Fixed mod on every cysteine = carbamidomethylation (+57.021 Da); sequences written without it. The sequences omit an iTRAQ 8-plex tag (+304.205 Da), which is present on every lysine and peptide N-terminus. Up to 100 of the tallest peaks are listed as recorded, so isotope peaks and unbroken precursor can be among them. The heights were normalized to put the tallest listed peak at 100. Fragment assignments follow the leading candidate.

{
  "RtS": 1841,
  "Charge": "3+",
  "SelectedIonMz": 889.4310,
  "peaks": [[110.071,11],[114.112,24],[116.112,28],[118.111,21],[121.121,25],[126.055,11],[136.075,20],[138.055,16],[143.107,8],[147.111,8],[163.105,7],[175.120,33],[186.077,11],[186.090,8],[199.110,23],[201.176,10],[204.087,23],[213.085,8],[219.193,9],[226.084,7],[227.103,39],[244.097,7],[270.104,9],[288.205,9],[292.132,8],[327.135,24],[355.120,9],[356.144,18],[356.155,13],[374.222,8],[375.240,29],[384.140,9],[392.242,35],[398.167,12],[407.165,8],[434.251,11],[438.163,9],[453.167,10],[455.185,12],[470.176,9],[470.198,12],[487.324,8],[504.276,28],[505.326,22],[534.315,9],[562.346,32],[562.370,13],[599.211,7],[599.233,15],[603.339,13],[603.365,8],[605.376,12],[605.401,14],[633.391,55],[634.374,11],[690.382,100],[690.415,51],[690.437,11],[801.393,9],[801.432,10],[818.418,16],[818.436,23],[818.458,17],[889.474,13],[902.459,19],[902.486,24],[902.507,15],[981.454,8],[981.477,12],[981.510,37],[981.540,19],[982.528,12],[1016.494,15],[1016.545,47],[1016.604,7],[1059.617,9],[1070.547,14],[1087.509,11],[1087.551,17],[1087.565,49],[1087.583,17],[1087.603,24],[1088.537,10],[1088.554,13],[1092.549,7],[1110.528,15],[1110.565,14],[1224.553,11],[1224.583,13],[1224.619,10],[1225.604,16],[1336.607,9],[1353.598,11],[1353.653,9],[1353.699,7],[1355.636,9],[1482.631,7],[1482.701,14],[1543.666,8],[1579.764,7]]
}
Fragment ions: 175.120 y1 +R | 288.205 y2 +I | 375.240 y3 +S | 504.276 y4 +E | 603.339 y5 +V | 690.382 y6 +S | 818.436 y7 +Q | 981.510 y8 +Y | 1110.528 y9 +E | 1224.583 y10 +N | 1353.653 y11 +E | 392.242 b1 +S | 505.326 b2 +L | 562.346 b3 +G | 633.391 b4 +A | 690.415 b5 +G | 902.486 b7 +PD | 1016.545 b8 +N | 1087.565 b9 +A | 801.393 y7-NH3 | 1092.549 y9-H2O | 1336.607 y11-NH3 | 487.324 b2-H2O | 1070.547 b9-NH3 | 213.085 internal PD | 227.103 internal PE | 356.144 internal PEE | 398.167 internal PDNA | 599.233 internal PEENE | 136.075 Imm-Y | 114.112 reporter ion | 116.112 reporter ion | 118.111 reporter ion | 121.121 reporter ion
Shortlist:
1. SLGAGPDNAPEENEYQSVESIR, probability 0.99
Molecular formula: C105[13C]7H176N31[15N]O43 | From protein: Caspase recruitment domain-containing protein (MAVS, A0ABI8AKZ1) | Residues: 580-601 | Species: Felis catus

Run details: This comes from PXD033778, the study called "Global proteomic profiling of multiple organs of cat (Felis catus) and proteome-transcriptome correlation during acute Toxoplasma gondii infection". organism=Felis catus. The sample: time: 7 days post-infection. Proteins were proteolysed with trypsin. Instrument for these spectra: TripleTOF 5600.